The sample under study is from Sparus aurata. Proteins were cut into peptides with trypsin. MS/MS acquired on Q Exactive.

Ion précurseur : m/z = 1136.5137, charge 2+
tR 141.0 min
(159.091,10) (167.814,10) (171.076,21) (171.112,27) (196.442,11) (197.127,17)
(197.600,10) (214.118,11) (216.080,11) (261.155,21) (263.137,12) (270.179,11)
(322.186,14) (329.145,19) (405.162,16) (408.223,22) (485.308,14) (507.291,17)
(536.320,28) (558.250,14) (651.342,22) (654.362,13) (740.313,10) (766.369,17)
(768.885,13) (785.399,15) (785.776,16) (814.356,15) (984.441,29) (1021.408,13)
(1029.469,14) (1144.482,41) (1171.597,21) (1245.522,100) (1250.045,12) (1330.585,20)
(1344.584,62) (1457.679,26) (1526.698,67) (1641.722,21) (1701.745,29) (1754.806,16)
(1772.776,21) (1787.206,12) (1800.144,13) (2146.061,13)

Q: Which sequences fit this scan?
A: TSAGNSLDPVWDDEMFVFNK
P(correct): 0.99

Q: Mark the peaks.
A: [(159.091, "imm(W)"), (171.076, "b2-H2O+"), (261.155, "y2+"), (408.223, "y3+"), (507.291, "y4+"), (654.362, "y5+"), (785.399, "y6+"), (1029.469, "y8+"), (1330.585, "y10+"), (1526.698, "y12+"), (1641.722, "y13+"), (1754.806, "y14+")]